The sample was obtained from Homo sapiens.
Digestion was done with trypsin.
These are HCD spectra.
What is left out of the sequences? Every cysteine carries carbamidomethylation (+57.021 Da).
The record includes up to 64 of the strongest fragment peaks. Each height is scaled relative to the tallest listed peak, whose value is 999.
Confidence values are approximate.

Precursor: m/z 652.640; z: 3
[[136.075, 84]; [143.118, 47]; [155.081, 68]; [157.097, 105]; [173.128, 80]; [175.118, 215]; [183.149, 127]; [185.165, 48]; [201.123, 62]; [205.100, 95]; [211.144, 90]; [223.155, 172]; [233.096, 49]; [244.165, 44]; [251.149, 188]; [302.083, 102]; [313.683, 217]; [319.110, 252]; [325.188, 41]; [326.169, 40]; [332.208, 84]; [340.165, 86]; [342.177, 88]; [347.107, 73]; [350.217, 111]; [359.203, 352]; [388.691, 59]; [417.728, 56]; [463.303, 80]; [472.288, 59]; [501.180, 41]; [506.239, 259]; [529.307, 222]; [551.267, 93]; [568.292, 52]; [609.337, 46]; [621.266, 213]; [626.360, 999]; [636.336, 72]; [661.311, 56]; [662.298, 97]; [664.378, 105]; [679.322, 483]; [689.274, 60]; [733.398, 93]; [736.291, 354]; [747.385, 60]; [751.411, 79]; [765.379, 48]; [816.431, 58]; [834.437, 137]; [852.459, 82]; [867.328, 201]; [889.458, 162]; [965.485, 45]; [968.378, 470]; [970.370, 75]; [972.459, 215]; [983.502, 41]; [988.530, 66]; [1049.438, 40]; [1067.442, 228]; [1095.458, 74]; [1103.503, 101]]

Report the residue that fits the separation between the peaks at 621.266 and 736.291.
Gap: 115.025 | Match: aspartate (D) | Residue mass: 115.027

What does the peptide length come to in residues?
17 residues in total.

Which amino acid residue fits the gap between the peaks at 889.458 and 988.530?
The gap equals 99.072 and corresponds to valine (V), which has a residue mass of 99.068.

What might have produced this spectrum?
1. KAMGYQPLVTMDDAMER 99%

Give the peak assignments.
m/z 136.075: imm. Y
m/z 175.118: y_1
m/z 340.165: b_6++
m/z 388.691: b_7++
m/z 506.239: y_4
m/z 551.267: b_5
m/z 621.266: y_5
m/z 661.311: b_6-H2O
m/z 662.298: b_6-NH3
m/z 679.322: b_6
m/z 736.291: y_6
m/z 867.328: y_7
m/z 889.458: b_8
m/z 968.378: y_8
m/z 988.530: b_9
m/z 1049.438: y_9-H2O
m/z 1067.442: y_9

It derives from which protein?
Sterol-4-alpha-carboxylate 3-dehydrogenase, decarboxylating (NSDHL, Q15738), residues 345 to 361.

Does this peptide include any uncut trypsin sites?
The count is 1, after K1.